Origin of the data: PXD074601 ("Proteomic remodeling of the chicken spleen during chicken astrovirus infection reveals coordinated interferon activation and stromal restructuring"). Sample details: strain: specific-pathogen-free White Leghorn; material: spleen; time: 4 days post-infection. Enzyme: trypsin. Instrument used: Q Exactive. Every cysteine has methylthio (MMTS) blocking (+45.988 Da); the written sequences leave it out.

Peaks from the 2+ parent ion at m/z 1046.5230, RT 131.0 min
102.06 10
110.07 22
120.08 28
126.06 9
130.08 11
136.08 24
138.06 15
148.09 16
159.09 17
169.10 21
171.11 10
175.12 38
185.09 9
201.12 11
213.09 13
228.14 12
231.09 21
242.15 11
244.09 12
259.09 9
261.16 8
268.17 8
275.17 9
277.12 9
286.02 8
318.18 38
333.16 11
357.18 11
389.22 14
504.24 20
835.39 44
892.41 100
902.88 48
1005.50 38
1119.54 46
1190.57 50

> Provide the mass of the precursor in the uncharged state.
From (m/z − 1.00728) × 2 we get 2091.031 Da.

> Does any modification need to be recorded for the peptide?
No, none to report.

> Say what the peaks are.
y2 275.17
y3 389.22
y4 504.24
y7 835.39
y8 892.41
y9 1005.50
y10 1119.54
y11 1190.57
b3 318.18
y1-NH3 130.08
internal PA 169.10
internal GL 171.11
internal DQ 244.09
internal IGP 268.17
internal LDQ 357.18
imm. F 120.08
imm. Y 136.08

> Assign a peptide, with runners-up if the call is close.
- FGLLDQDLANIGPAYDNQK, 0.99

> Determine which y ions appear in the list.
y2, y3, y4, y7, y8, y9, y10 and y11.

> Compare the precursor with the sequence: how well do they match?
The calculated m/z equals 1046.5209; accordingly, the error equals +2.0 ppm.

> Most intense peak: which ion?
m/z 892.41 represents y8, namely the last 8 residues (GPAYDNQK), charge 1+.